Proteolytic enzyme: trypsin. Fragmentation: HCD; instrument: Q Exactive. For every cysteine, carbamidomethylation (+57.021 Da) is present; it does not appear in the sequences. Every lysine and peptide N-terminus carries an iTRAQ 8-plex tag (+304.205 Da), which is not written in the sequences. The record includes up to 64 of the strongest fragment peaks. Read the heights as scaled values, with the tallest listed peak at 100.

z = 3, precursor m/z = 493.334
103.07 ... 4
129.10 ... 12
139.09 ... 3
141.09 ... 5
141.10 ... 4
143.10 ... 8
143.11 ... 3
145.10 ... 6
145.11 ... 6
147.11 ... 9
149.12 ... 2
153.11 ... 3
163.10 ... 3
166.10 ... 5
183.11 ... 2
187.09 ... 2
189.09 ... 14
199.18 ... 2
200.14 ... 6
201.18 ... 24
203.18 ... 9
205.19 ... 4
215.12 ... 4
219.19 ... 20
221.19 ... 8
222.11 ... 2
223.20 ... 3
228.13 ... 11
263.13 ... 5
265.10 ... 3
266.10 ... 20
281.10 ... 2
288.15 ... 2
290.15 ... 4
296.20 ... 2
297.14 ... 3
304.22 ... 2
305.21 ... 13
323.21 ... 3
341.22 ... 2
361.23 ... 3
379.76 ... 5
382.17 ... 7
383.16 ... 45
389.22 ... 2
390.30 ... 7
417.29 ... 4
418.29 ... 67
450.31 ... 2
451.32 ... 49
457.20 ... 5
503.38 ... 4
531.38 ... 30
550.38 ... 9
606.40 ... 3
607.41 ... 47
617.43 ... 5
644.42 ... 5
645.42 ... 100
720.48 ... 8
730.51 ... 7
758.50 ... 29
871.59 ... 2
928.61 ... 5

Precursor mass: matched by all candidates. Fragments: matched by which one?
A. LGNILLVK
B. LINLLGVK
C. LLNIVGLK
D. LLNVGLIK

B, LINLLGVK. Matched ions (b and y): 4 for A, 11 for B, 7 for C and 5 for D.

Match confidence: confident, 99%
Annotation: int IN-CO at 200.14, int IN at 228.13, intact tag at 305.21, int INL at 341.22, a1 at 390.30, y5++ at 417.29, b1 at 418.29, y1 at 451.32, a2 at 503.38, b2 at 531.38, y2 at 550.38, y3 at 607.41, a3 at 617.43, b3 at 645.42, y4 at 720.48, a4 at 730.51, b4 at 758.50, b5 at 871.59, b6 at 928.61